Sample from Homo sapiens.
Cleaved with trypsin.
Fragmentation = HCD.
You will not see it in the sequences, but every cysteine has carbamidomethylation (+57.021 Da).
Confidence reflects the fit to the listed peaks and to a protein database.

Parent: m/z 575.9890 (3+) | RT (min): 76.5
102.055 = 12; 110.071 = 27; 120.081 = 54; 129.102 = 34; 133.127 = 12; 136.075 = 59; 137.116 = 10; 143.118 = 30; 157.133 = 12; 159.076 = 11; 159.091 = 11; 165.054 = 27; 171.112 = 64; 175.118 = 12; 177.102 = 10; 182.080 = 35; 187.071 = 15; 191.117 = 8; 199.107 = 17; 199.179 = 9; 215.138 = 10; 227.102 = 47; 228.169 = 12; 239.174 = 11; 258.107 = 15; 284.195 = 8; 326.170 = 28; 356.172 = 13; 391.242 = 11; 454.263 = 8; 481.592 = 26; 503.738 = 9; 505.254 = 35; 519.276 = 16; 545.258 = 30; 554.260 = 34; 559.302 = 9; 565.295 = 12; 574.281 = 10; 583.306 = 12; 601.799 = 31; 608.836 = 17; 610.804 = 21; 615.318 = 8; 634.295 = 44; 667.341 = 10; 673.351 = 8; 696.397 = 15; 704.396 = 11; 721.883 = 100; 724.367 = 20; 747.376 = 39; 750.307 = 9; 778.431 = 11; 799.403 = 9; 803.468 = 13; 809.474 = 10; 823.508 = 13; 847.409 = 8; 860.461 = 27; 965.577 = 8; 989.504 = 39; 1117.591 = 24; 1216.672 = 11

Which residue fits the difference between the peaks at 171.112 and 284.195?
The gap equals 113.083 and corresponds to leucine or isoleucine (L/I), which has a residue mass of 113.084.

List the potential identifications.
VAIPEVKEIIEGCIR
Confidence: 99%

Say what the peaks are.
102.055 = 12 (immonium E); 110.071 = 27 (unassigned); 120.081 = 54 (unassigned); 129.102 = 34 (unassigned); 133.127 = 12 (unassigned); 136.075 = 59 (unassigned); 137.116 = 10 (unassigned); 143.118 = 30 (a(2)); 157.133 = 12 (unassigned); 159.076 = 11 (unassigned); 159.091 = 11 (unassigned); 165.054 = 27 (unassigned); 171.112 = 64 (b(2)); 175.118 = 12 (y(1)); 177.102 = 10 (unassigned); 182.080 = 35 (unassigned); 187.071 = 15 (unassigned); 191.117 = 8 (unassigned); 199.107 = 17 (unassigned); 199.179 = 9 (unassigned); 215.138 = 10 (unassigned); 227.102 = 47 (unassigned); 228.169 = 12 (unassigned); 239.174 = 11 (unassigned); 258.107 = 15 (unassigned); 284.195 = 8 (b(3)); 326.170 = 28 (internal PEV); 356.172 = 13 (unassigned); 391.242 = 11 (unassigned); 454.263 = 8 (internal PEVK); 481.592 = 26 (y(12)^3); 503.738 = 9 (unassigned); 505.254 = 35 (y(4)); 519.276 = 16 (unassigned); 545.258 = 30 (unassigned); 554.260 = 34 (unassigned); 559.302 = 9 (y(9)^2); 565.295 = 12 (unassigned); 574.281 = 10 (unassigned); 583.306 = 12 (internal PEVKE); 601.799 = 31 (unassigned); 608.836 = 17 (y(10)^2); 610.804 = 21 (unassigned); 615.318 = 8 (unassigned); 634.295 = 44 (y(5)); 667.341 = 10 (unassigned); 673.351 = 8 (y(11)^2); 696.397 = 15 (unassigned); 704.396 = 11 (unassigned); 721.883 = 100 (y(12)^2); 724.367 = 20 (unassigned); 747.376 = 39 (y(6)); 750.307 = 9 (unassigned); 778.431 = 11 (y(13)^2); 799.403 = 9 (unassigned); 803.468 = 13 (unassigned); 809.474 = 10 (unassigned); 823.508 = 13 (unassigned); 847.409 = 8 (unassigned); 860.461 = 27 (y(7)); 965.577 = 8 (unassigned); 989.504 = 39 (y(8)); 1117.591 = 24 (y(9)); 1216.672 = 11 (y(10))